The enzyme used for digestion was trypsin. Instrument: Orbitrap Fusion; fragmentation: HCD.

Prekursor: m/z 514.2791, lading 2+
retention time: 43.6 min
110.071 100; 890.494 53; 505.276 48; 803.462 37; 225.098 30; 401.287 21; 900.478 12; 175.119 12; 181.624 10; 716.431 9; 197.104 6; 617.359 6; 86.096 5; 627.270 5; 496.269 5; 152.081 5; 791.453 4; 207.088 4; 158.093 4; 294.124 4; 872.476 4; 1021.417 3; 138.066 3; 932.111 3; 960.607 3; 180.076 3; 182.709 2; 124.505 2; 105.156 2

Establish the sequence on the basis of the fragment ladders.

Charge 2+ and m/z 514.2791 put the neutral mass of the precursor at 1026.544 Da.

y-ion series, C-terminus onward, starting at 19.018 (water plus a proton):
y1 175.119: +156.101 = R
y3 401.287: +226.168 = perhaps L/I + L/I
y5 617.359: +216.072 = a gap consistent with D + T, or E + S
y6 716.431: +99.072 = V
y7 803.462: +87.031 = S
y8 890.494: +87.032 = S
Mass difference, last y ion to MH+: 137.06 = H

Series: b; read from: N-terminus; start: a proton (1.007):
b2 225.098: +224.091 = a gap consistent with H + S
b? 627.270: +402.172 = a gap, not read here
Beyond the last b ion, up to the whole peptide (MH+, less water): 382.27 = a gap, not read here

The steps fix HSSV[gap 216.072][gap 226.168]R, where a mass stands for residues that they leave open.

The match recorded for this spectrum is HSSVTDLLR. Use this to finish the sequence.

216.072: TD, 216.075 by calculation
226.168: LL, 226.168 by calculation
Peptide mass: 1026.546 Da (calculated).

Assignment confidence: 0.99
What each peak is:
y1: 175.119
y3: 401.287
y5: 617.359
y6: 716.431
y7: 803.462
y8: 890.494
b2: 225.098
b6: 627.270
y1-NH3: 158.093
y8-H2O: 872.476
b2-H2O: 207.088
a2: 197.104
parent-H2O++: 505.276
Imm-L/I: 86.096
Imm-H: 110.071